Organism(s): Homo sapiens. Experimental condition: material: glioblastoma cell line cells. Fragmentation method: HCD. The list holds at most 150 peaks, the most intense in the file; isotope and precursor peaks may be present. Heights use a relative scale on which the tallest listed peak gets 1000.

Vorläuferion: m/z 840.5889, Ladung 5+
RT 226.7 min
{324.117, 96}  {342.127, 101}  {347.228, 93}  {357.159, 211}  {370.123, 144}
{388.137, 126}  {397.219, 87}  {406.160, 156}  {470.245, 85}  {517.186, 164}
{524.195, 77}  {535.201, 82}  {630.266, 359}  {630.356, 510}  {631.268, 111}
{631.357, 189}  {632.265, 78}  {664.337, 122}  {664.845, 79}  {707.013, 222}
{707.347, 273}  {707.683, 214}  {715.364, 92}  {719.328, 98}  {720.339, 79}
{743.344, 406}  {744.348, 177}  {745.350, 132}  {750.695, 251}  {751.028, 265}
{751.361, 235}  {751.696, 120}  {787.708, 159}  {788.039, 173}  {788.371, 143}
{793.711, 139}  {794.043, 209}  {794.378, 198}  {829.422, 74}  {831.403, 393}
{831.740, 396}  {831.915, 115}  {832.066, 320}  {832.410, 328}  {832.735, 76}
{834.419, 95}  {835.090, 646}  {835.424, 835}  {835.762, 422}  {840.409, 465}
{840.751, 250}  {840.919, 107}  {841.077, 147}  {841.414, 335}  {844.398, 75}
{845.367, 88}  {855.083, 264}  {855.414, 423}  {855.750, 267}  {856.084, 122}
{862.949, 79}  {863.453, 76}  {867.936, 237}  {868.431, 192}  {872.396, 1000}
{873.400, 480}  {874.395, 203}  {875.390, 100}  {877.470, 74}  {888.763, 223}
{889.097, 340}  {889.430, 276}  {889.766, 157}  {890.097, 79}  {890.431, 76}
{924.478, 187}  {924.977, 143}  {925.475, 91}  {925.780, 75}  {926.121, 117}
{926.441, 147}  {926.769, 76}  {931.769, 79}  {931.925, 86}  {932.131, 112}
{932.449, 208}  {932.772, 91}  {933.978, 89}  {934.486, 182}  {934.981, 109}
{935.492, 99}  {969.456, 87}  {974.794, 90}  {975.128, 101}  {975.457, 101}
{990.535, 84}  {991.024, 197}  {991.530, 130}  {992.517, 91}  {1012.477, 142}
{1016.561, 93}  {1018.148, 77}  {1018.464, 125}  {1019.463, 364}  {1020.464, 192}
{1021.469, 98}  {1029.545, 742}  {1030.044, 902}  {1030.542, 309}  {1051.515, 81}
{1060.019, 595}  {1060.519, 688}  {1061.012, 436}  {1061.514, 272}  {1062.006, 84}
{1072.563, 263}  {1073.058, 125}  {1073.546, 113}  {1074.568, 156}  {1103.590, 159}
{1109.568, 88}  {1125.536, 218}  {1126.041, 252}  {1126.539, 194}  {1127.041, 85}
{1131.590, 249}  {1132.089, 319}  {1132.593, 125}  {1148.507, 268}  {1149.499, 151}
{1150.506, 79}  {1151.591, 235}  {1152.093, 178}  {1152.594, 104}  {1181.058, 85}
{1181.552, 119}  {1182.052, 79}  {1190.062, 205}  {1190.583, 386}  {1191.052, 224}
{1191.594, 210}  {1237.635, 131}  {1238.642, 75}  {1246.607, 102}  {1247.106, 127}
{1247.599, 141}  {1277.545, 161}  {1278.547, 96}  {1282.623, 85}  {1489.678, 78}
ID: C(cam)PVC(cam)LLEFEEEETAIEMPC(cam)HHLFHSSC(cam)ILPWLSK - 99%
PTMs: carbamidomethylation on C1, carbamidomethylation on C4, carbamidomethylation on C19 and carbamidomethylation on C27 | Theoretical neutral mass: 4197.9131 Da | Share of listed intensity explained: 52% | Bond coverage: 21 of 33 | Organism: Homo sapiens | Neutral mass: 4197.908 Da | Order taken from the database: C1-V3, P18-H20, H21-F23, H24-S25, C27-L29, P30-W31, L32-K34
Peak annotations: 872.396 = b7, 1060.519 = y17(2+) isotope, 1060.019 = y17(2+), 630.356 = y5, 873.400 = b7 isotope, 1061.012 = y17(2+) 2nd isotope, 855.414 = y21(3+) isotope, 743.344 = b6, 831.740 = y20(3+) isotope, 831.403 = y20(3+), 1019.463 = b8, 630.266 = b5, 889.097 = y22(3+) isotope, 889.430 = y22(3+) 2nd isotope, 707.347 = y17(3+) isotope, 1061.514 = y17(2+) 3rd isotope, 1148.507 = b9, 855.750 = y21(3+) 2nd isotope, 751.028 = y18(3+) isotope, 855.083 = y21(3+), 1126.041 = y18(2+) isotope, 750.695 = y18(3+), 751.361 = y18(3+) 2nd isotope, 888.763 = y22(3+), 707.013 = y17(3+), 1125.536 = y18(2+), 707.683 = y17(3+) 2nd isotope, 357.159 = b3, 794.043 = y19(3+) isotope, 1190.062 = y19(2+), 874.395 = b7 2nd isotope, 794.378 = y19(3+) 2nd isotope, 1126.539 = y18(2+) 2nd isotope, 1020.464 = b8 isotope, 631.357 = y5 isotope, 744.348 = b6 isotope, 517.186 = b4, 1277.545 = b10, 1103.590 = y9, 889.766 = y22(3+) 3rd isotope, 406.160 = int EFE, 1247.599 = y20(2+) 2nd isotope, 793.711 = y19(3+), 745.350 = b6 2nd isotope, 1247.106 = y20(2+) isotope, 664.337 = y11(2+), 856.084 = y21(3+) 3rd isotope, 751.696 = y18(3+) 3rd isotope, 1181.552 = y19-18(2+) isotope, 631.268 = b5 isotope, 1246.607 = y20(2+), 975.128 = y24(3+) isotope, 975.457 = y24(3+) 2nd isotope, 1021.469 = b8 2nd isotope, 1278.547 = b10 isotope, 347.228 = y3, 1016.561 = y8, 715.364 = a6, 974.794 = y24(3+), 397.219 = int LPW, 1127.041 = y18(2+) 3rd isotope, 1181.058 = y19-18(2+), 470.245 = int PVC(cam)L, 535.201 = int EFEE, 1051.515 = y17-17(2+), 664.845 = y11(2+) isotope, 931.769 = y23(3+), 862.949 = y14(2+), 1182.052 = y19-18(2+) 2nd isotope, 863.453 = y14(2+) isotope, 844.398 = a7